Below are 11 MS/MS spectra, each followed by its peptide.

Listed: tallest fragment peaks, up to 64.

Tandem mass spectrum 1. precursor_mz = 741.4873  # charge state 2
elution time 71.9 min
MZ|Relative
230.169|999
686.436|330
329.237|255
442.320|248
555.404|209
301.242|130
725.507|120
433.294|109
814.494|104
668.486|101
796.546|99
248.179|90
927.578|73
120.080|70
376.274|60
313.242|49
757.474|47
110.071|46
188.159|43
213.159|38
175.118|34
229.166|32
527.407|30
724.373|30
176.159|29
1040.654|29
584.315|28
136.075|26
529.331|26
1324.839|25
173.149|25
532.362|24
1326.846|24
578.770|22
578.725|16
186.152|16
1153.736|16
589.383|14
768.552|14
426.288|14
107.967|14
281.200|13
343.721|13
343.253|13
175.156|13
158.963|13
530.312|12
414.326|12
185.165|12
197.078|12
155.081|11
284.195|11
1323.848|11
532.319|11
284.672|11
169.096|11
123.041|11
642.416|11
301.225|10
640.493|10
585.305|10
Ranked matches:
- [TMT6plex]-VLLLGAPGVGK[TMT6plex] - good, 90%
Explained intensity: 78% | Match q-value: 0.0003 | Species: Mus musculus
Ion assignments: int(PG) (155.081) | int(AP) (169.096) | cleaved tag (230.169) | int(LLG) (284.195) | a1 (301.242) | b1 (329.237) | y5²⁺ (343.721) | y1 (376.274) | a2 (414.326) | y2 (433.294) | b2 (442.320) | a3 (527.407) | y3 (532.362) | b3 (555.404) | y4 (589.383) | a4 (640.493) | b4 (668.486) | y5 (686.436) | b5 (725.507) | y6 (757.474) | a6 (768.552) | b6 (796.546) | y7 (814.494) | y8 (927.578) | y9 (1040.654) | y10 (1153.736)

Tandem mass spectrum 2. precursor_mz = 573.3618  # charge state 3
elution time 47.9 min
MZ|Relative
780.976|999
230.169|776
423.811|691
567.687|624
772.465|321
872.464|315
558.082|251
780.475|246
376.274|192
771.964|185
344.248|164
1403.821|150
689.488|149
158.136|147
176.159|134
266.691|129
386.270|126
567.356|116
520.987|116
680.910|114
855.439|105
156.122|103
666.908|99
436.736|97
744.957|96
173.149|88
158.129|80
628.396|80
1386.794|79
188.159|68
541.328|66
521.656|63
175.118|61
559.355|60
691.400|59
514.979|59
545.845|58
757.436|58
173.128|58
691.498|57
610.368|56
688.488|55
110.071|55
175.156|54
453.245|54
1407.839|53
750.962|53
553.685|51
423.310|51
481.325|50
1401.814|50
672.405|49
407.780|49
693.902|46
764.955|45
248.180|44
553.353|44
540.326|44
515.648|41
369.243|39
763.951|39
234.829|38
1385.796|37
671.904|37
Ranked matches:
- [TMT6plex]-RLEEDLK[TMT6plex]K[TMT6plex] - firm, 98%
Explained intensity: 41% | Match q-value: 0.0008 | Species: Mus musculus
Ion assignments: cleaved tag (230.169) | y1 (376.274) | b1 (386.270) | y3²⁺ (423.811) | b5²⁺ (436.736) | y4²⁺ (481.325) | y5²⁺ (545.845) | p-H2O³⁺ (567.356) | p-NH3³⁺ (567.687) | y6²⁺ (610.368) | b3 (628.396) | y7²⁺ (666.908) | b7²⁺ (671.904) | b7²⁺ isotope (672.405) | b4 (757.436) | b5-NH3 (855.439) | b5 (872.464)

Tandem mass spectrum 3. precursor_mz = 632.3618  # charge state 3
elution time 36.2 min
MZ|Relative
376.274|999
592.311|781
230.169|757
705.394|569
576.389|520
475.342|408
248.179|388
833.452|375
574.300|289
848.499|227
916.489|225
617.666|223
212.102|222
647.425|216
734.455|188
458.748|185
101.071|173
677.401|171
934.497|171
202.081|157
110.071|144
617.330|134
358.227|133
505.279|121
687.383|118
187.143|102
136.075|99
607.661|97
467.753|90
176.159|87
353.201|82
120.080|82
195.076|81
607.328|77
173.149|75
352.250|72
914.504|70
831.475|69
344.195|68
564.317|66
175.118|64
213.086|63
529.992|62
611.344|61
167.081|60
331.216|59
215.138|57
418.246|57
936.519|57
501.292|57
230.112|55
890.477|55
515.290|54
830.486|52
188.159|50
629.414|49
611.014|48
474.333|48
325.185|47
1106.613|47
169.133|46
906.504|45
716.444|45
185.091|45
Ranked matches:
- [TMT6plex]-TSSSIQTLNSATVK[TMT6plex] - firm, 99%
Explained intensity: 71% | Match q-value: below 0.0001 | Species: Mus musculus
Ion assignments: immonium Q (101.071) | int(TL-CO) (187.143) | int(NS) (202.081) | int(QT-H2O) (212.102) | int(TL) (215.138) | int(QT) (230.112) | cleaved tag (230.169) | b1 (331.216) | y1 (376.274) | b2 (418.246) | y2 (475.342) | b3 (505.279) | a4 (564.317) | b4-H2O (574.300) | y3 (576.389) | b4 (592.311) | y4-H2O (629.414) | y4 (647.425) | a5 (677.401) | b5-H2O (687.383) | b5 (705.394) | y5-H2O (716.444) | y5 (734.455) | y6-H2O (830.486) | y6-NH3 (831.475) | b6 (833.452) | y6 (848.499) | a7 (906.504) | b7-H2O (916.489) | b7 (934.497)

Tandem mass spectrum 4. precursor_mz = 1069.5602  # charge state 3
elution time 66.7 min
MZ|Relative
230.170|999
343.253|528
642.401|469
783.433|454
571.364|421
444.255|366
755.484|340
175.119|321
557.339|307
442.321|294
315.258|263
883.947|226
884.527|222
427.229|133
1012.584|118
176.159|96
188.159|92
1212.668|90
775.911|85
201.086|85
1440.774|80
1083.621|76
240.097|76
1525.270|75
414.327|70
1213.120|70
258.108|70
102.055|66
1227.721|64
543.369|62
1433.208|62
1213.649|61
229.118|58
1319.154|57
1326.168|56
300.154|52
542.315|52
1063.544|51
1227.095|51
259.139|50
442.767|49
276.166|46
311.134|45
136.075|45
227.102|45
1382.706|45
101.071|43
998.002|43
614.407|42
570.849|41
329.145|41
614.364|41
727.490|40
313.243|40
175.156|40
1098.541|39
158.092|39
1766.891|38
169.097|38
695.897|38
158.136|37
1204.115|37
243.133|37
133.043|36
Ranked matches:
- [TMT6plex]-LVEAIEQAELDSEC[Carbamidomethyl]YSK[TMT6plex]PELPATR - firm, 99%
Explained intensity: 89% | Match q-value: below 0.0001 | Species: Mus musculus
Ion assignments: immonium Q (101.071) | immonium E (102.055) | immonium C(cam) (133.043) | immonium Y (136.075) | y1-NH3 (158.092) | int(PA) (169.097) | y1 (175.119) | int(EA) (201.086) | int(PE) (227.102) | int(VE) (229.118) | cleaved tag (230.170) | int(EQ-H2O) (240.097) | int(IE) (243.133) | int(EQ) (258.108) | y2-NH3 (259.139) | y2 (276.166) | int(VEA) (300.154) | int(EQA-H2O) (311.134) | a1 (315.258) | int(EQA) (329.145) | b1 (343.253) | a2 (414.327) | y4-NH3 (427.229) | b2 (442.321) | y4 (444.255) | a3 (543.369) | y5 (557.339) | y8²⁺ (570.849) | b3 (571.364) | y9²⁺ (614.364) | a4 (614.407) | b4 (642.401) | y10²⁺ (695.897) | a5 (727.490) | b5 (755.484) | y11²⁺ (775.911) | y7 (783.433) | y13²⁺ (883.947) | b6 (884.527) | y15²⁺ (998.002) | b7 (1012.584) | p-H2O³⁺ (1063.544) | b8 (1083.621) | b17-NH3²⁺ (1204.115) | b9 (1212.668) | y9 (1227.721) | b11 (1440.774) | y13 (1766.891)

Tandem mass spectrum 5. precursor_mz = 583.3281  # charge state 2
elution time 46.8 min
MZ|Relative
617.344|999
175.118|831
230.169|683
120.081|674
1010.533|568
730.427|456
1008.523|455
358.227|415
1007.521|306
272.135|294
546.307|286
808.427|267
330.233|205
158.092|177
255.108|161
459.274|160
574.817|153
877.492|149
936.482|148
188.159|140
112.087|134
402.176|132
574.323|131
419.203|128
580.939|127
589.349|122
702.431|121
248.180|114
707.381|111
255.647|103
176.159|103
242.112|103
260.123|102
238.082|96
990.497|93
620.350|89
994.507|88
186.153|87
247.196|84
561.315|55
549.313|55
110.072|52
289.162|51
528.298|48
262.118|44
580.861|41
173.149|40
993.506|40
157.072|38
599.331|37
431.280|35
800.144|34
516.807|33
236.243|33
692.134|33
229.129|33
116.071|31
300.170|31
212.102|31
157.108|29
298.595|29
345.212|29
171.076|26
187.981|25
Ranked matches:
- [TMT6plex]-QTSAIFNR - firm, 99%
Explained intensity: 67% | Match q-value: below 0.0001 | Species: Mus musculus
Ion assignments: immonium R-NH3 (112.087) | immonium F (120.081) | y1-H2O (157.108) | y1-NH3 (158.092) | y1 (175.118) | cleaved tag (230.169) | int(TSA-H2O) (242.112) | int(TSA) (260.123) | int(FN) (262.118) | y2-NH3 (272.135) | y2 (289.162) | a1 (330.233) | b1 (358.227) | y3-NH3 (419.203) | a2 (431.280) | b2 (459.274) | b3-H2O (528.298) | b3 (546.307) | y4 (549.313) | p-H2O²⁺ (574.323) | p-NH3²⁺ (574.817) | a4 (589.349) | b4-H2O (599.331) | b4 (617.344) | y5 (620.350) | a5 (702.431) | y6 (707.381) | b5 (730.427) | y7 (808.427) | b6 (877.492)

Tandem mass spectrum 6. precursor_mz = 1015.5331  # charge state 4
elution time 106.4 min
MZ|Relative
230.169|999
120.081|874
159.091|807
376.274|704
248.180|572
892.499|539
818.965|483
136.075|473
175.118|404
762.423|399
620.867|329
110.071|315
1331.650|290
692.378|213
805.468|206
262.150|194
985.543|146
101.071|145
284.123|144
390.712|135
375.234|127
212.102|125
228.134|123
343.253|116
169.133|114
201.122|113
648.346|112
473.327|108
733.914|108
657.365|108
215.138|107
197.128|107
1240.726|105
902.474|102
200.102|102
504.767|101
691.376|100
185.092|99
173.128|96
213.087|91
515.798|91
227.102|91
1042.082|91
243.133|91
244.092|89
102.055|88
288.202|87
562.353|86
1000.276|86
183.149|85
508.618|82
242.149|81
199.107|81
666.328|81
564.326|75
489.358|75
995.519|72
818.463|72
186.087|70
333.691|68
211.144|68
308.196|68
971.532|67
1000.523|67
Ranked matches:
- [TMT6plex]-AK[TMT6plex]GGEEPLPEGLFWLLVTGQM[Oxidation]PTEEQVSWLSR - good, 90%
Explained intensity: 60% | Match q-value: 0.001 | Species: Mus musculus
Ion assignments: immonium Q (101.071) | immonium E (102.055) | immonium F (120.081) | immonium W (159.091) | int(VT-CO) (173.128) | y1 (175.118) | int(PL-CO) (183.149) | int(GQ) (186.087) | int(PT) (199.107) | int(VT) (201.122) | int(PL) (211.144) | int(EP) (227.102) | int(QV) (228.134) | cleaved tag (230.169) | int(GGE) (244.092) | y2 (262.150) | int(PEG) (284.123) | int(PLP) (308.196) | y3 (375.234) | b6²⁺ (515.798) | b7²⁺ (564.326) | b8²⁺ (620.867) | y5 (648.346) | y11²⁺ (666.328) | b10²⁺ (733.914) | b11²⁺ (762.423) | b12²⁺ (818.965) | b13²⁺ (892.499) | b14²⁺ (985.543) | b15²⁺ (1042.082) | b8 (1240.726) | y11 (1331.650)

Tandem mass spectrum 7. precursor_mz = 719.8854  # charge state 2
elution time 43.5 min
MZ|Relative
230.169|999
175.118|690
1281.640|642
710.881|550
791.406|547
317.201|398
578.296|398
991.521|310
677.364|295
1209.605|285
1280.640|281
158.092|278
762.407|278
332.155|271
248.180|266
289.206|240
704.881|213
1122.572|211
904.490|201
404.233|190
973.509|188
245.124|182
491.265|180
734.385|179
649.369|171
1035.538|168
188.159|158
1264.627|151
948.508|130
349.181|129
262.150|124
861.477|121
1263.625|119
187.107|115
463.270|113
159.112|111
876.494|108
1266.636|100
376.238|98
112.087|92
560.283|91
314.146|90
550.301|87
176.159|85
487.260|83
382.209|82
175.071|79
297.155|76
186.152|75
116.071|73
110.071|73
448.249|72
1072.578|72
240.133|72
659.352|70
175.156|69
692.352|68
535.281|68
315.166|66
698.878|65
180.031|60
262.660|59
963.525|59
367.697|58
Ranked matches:
- [TMT6plex]-SSSSVGGLSVSSR - firm, 99%
Explained intensity: 73% | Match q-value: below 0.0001 | Species: Mus musculus
Ion assignments: immonium R-NH3 (112.087) | y1-NH3 (158.092) | int(SV-CO) (159.112) | int(SS) (175.071) | y1 (175.118) | int(SV) (187.107) | cleaved tag (230.169) | y2-NH3 (245.124) | y2 (262.150) | a1 (289.206) | int(GGLS) (315.166) | b1 (317.201) | y3-NH3 (332.155) | y3 (349.181) | a2 (376.238) | b2 (404.233) | y4 (448.249) | a3 (463.270) | b3 (491.265) | y5 (535.281) | a4 (550.301) | b4-H2O (560.283) | b4 (578.296) | a5 (649.369) | b5-H2O (659.352) | b5 (677.364) | p-H2O²⁺ (710.881) | b6 (734.385) | y8 (762.407) | b7 (791.406) | y9 (861.477) | a8 (876.494) | b8 (904.490) | y10 (948.508) | a9 (963.525) | b9-H2O (973.509) | b9 (991.521) | y11 (1035.538) | b10-H2O (1072.578) | y12 (1122.572)

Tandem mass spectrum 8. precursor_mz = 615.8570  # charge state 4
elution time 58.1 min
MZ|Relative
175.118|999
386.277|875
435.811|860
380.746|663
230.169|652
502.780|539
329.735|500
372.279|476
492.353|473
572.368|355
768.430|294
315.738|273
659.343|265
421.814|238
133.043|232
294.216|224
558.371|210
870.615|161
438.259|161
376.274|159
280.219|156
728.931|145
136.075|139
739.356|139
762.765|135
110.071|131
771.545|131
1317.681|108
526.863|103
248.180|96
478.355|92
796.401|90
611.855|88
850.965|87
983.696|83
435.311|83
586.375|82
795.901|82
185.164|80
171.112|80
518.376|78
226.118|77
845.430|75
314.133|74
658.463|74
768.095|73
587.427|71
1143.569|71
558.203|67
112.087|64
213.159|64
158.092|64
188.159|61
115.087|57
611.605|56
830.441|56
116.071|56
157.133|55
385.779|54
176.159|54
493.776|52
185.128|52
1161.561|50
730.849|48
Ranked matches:
- [TMT6plex]-K[TMT6plex]AIVIC[Carbamidomethyl]PTDEDLK[TMT6plex]DR - firm, 99%
Explained intensity: 73% | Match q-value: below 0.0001 | Species: Mus musculus
Ion assignments: immonium R-NH3 (112.087) | immonium C(cam) (133.043) | int(AI-CO) (157.133) | y1-NH3 (158.092) | y1 (175.118) | int(AI) (185.128) | int(IV-CO) (185.164) | int(IV) (213.159) | cleaved tag (230.169) | b1²⁺ (294.216) | int(PTD) (314.133) | b2²⁺ (329.735) | y4²⁺ (380.746) | b3²⁺ (386.277) | b4²⁺ (435.811) | y5²⁺ (438.259) | b5²⁺ (492.353) | y6-H2O²⁺ (493.776) | y6²⁺ (502.780) | int(PTDED) (558.203) | b6²⁺ (572.368) | int(DLK[TMT6plex]) (586.375) | b1 (587.427) | b2 (658.463) | y9²⁺ (659.343) | b9²⁺ (728.931) | y10-NH3²⁺ (730.849) | y10²⁺ (739.356) | b14³⁺ (762.765) | b3 (771.545) | y11²⁺ (795.901) | y11²⁺ isotope (796.401) | y12²⁺ (845.430) | b11²⁺ (850.965) | b4 (870.615) | b5 (983.696) | y9 (1317.681)

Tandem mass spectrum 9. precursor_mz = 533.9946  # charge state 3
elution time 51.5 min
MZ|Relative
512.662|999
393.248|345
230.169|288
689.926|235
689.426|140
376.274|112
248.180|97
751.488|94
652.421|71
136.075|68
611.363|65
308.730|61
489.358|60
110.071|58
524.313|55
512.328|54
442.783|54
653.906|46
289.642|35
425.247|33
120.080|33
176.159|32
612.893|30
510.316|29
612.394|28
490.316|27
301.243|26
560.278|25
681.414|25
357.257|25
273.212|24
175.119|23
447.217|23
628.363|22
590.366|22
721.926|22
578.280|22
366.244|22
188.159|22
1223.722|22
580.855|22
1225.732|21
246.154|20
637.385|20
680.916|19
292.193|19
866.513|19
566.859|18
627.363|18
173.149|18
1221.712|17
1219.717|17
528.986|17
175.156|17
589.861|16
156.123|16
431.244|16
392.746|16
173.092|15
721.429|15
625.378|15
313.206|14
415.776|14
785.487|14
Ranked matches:
- [TMT6plex]-M[Oxidation]K[TMT6plex]DVYLK[TMT6plex] - good, 90%
Explained intensity: 47% | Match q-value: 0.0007 | Species: Mus musculus
Ion assignments: immonium Y (136.075) | cleaved tag (230.169) | y1 (376.274) | b3²⁺ (425.247) | y2 (489.358) | p-CH4SO³⁺ (512.662) | y6²⁺ (612.394) | y6²⁺ isotope (612.893) | y3 (652.421) | y4 (751.488) | b3-CH4SO (785.487) | y5 (866.513)

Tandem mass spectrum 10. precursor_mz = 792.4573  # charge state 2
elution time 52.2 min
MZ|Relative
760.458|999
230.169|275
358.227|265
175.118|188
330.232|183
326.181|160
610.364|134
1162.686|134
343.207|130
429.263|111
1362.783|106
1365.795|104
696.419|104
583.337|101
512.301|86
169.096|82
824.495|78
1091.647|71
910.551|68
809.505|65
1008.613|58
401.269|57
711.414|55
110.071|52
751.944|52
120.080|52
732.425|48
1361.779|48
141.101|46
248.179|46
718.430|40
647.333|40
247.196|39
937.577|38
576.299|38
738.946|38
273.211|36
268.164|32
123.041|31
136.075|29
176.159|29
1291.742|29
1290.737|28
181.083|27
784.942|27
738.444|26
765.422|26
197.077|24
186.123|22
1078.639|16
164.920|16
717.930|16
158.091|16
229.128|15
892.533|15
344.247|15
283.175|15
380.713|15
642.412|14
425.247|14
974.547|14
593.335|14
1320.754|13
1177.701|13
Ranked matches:
- [TMT6plex]-QAM[Oxidation]AILTPAVPAR - firm, 99%
Explained intensity: 75% | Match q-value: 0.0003 | Species: Mus musculus
Ion assignments: y1-NH3 (158.091) | y1 (175.118) | y2-NH3 (229.128) | cleaved tag (230.169) | int(PAV) (268.164) | y3-NH3 (326.181) | a1 (330.232) | y3 (343.207) | b1 (358.227) | a2 (401.269) | y4-NH3 (425.247) | b2 (429.263) | b3-CH4SO (512.301) | b3 (576.299) | b4-CH4SO (583.337) | y6-NH3 (593.335) | y6 (610.364) | b4 (647.333) | b5-CH4SO (696.419) | y7 (711.414) | p-CH4SO²⁺ (760.458) | b6-CH4SO (809.505) | y8 (824.495) | b7-CH4SO (910.551) | y9 (937.577) | b7 (974.547) | y10 (1008.613) | b9-CH4SO (1078.639) | y11-CH4SO (1091.647) | y12-CH4SO (1162.686) | b10-CH4SO (1177.701) | b11-H2O (1320.754)

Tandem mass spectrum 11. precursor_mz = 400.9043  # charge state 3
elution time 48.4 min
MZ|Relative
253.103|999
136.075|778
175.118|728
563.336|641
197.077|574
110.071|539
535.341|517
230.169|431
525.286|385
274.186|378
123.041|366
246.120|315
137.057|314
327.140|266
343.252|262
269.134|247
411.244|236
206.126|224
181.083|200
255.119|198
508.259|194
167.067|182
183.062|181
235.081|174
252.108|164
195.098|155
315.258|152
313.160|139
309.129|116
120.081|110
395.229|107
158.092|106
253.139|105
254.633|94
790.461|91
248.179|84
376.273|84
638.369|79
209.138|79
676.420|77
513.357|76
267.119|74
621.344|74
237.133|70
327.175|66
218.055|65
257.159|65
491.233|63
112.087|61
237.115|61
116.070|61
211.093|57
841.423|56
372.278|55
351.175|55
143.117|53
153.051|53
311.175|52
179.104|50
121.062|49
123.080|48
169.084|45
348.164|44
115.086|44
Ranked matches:
- [TMT6plex]-LGYLNHVR - firm, 99%
Explained intensity: 54% | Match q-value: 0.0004 | Species: Mus musculus
Ion assignments: immonium H (110.071) | immonium R-NH3 (112.087) | immonium Y (136.075) | y1-NH3 (158.092) | y1 (175.118) | y3²⁺ (206.126) | int(HV-CO) (209.138) | cleaved tag (230.169) | int(HV) (237.133) | int(NH) (252.108) | y4-NH3²⁺ (254.633) | y2-NH3 (257.159) | y2 (274.186) | y5-NH3²⁺ (311.175) | a1 (315.258) | b1 (343.252) | int(NHV) (351.175) | a2 (372.278) | p-NH3³⁺ (395.229) | y3 (411.244) | y4-NH3 (508.259) | y4 (525.286) | a3 (535.341) | b3 (563.336) | y5-NH3 (621.344) | y5 (638.369) | b4 (676.420) | b5 (790.461) | y7-NH3 (841.423)

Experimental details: The sample analysed here came from Mus musculus. The enzyme used for digestion was trypsin. How were the spectra acquired? On Q Exactive Plus, using HCD.